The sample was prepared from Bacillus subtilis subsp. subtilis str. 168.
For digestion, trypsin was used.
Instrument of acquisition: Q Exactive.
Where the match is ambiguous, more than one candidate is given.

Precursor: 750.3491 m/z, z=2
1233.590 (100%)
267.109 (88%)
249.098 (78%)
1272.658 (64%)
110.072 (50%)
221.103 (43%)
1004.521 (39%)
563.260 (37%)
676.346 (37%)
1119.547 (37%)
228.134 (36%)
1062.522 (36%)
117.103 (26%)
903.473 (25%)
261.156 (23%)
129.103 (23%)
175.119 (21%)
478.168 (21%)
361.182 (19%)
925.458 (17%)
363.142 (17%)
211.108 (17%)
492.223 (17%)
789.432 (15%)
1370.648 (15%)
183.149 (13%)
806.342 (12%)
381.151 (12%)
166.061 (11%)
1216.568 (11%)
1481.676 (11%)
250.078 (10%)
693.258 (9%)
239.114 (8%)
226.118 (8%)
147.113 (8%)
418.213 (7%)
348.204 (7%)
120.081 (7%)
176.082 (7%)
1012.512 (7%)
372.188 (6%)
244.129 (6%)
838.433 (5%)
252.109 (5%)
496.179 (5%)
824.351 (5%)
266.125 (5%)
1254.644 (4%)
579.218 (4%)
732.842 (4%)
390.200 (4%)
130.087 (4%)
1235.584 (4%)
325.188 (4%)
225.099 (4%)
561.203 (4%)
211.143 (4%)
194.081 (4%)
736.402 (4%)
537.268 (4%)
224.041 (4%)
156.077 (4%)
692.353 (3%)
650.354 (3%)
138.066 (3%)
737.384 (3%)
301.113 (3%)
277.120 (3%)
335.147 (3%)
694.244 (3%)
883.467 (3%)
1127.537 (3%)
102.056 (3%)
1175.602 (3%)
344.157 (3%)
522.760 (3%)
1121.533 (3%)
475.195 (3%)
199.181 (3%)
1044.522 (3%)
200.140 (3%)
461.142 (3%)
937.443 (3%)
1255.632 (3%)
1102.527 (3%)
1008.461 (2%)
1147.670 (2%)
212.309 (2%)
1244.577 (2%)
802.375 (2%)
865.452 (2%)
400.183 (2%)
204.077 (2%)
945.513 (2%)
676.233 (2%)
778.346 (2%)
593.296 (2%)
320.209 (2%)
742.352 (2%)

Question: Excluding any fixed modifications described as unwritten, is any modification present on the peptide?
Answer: No, none to report.

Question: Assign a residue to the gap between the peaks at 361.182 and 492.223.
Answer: The gap is 131.041, which matches methionine (M), residue mass 131.040.

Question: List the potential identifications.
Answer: EHNDTNILAMGER
Match confidence: confident, 99%

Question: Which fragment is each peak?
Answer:
  175.119 y1
  361.182 y3
  492.223 y4
  563.260 y5
  676.346 y6
  789.432 y7
  903.473 y8
  1004.521 y9
  1119.547 y10
  1233.590 y11
  1370.648 y12
  267.109 b2
  381.151 b3
  496.179 b4
  824.351 b7
  937.443 b8
  344.157 y3-NH3
  475.195 y4-NH3
  1102.527 y10-NH3
  1216.568 y11-NH3
  249.098 b2-H2O
  363.142 b3-H2O
  478.168 b4-H2O
  579.218 b5-H2O
  693.258 b6-H2O
  694.244 b6-NH3
  806.342 b7-H2O
  102.056 a1
  239.114 a2
  200.140 NI-CO internal
  228.134 NI internal
  252.109 HN internal
  110.072 Imm-H

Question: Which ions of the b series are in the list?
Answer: b2, b3, b4, b7 and b8.

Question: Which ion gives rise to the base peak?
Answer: m/z 1233.590: y11, the last 11 residues (NDTNILAMGER), charge 1+.